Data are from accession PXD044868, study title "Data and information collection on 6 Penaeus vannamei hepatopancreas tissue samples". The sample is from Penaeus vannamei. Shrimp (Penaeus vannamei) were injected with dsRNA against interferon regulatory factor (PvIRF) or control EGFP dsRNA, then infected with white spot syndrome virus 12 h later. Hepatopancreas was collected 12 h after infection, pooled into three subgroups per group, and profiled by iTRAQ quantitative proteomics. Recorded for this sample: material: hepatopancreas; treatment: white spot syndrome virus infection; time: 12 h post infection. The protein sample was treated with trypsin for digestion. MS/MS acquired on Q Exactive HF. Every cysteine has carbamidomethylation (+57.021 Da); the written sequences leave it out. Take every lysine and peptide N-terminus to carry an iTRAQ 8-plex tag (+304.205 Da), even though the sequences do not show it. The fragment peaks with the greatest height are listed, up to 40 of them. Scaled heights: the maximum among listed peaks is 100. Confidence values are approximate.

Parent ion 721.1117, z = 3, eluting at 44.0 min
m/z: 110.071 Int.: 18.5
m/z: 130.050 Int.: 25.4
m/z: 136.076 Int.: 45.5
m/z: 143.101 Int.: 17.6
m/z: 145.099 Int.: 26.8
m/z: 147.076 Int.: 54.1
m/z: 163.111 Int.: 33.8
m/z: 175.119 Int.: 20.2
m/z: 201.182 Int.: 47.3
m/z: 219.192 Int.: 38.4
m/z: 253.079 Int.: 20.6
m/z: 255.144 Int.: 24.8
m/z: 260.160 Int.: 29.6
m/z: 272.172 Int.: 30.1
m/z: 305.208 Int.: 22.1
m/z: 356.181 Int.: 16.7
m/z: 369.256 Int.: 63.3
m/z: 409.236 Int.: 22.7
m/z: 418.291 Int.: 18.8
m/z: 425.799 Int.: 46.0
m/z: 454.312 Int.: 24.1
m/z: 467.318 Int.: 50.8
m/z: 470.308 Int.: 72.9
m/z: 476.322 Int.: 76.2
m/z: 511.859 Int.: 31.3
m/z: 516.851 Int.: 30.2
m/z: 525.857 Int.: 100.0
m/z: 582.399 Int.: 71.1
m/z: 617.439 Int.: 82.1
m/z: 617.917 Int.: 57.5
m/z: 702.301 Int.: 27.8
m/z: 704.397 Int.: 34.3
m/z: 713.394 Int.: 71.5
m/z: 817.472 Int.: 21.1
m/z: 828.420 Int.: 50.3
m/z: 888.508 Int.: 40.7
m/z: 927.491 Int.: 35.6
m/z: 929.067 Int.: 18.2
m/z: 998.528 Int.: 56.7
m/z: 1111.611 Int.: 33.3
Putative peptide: KLTVIAVDGADVVPR (prob. 0.99)
Elemental formula: C83[13C]14H169N25[15N]2O27
Calculated monoisotopic mass: 2160.3092 Da
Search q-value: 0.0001
Taxon: Penaeus vannamei
Cleavage: one end was not made by the enzyme
Stretches of unproven order: G9-D11
Peak labels: 175.12 y1 | 255.14 y2-NH3 | 272.17 y2 | 369.26 b1 2+ | 425.80 b2 2+ | 467.32 b3-H2O 2+ | 470.31 y4 | 476.32 b3 2+ | 516.85 b4-H2O 2+ | 525.86 b4 2+ | 582.40 b5 2+ | 617.92 b6 2+ | 704.40 y14-NH3 2+ | 713.39 y7 | 828.42 y8 | 927.49 y9 | 998.53 y10 | 1111.61 y11